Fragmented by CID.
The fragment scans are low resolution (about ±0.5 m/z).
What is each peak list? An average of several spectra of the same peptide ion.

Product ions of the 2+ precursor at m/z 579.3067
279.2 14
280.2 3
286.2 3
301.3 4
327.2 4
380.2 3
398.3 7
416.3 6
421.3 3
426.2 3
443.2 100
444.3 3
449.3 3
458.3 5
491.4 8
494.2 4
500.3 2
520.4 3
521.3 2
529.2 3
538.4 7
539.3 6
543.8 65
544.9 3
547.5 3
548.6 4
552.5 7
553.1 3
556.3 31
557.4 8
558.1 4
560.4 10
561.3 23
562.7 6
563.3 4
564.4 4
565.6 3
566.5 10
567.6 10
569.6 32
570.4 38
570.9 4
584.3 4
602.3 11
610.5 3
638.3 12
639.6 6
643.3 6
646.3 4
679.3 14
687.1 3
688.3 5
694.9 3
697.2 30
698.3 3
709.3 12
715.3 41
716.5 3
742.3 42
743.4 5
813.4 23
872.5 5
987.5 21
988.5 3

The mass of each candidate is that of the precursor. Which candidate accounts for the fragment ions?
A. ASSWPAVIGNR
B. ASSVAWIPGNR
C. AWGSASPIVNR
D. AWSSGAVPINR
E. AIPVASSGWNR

The answer is B. For the b and y ions, the match counts are 5 for A, 9 for B, 2 for C, 3 for D and 2 for E.

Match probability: 99%
Labelled peaks: 327.2 = b4-H2O, 416.3 = b5, 426.2 = y4-NH3, 443.2 = y4, 444.3 = y4 M+1, 491.4 = y9-H2O²⁺, 543.8 = y10²⁺, 556.3 = y5, 557.4 = y5 M+1, 570.4 = precursor-H2O²⁺, 584.3 = b6-H2O, 602.3 = b6, 715.3 = b7, 742.3 = y6, 743.4 = y6 M+1, 813.4 = y7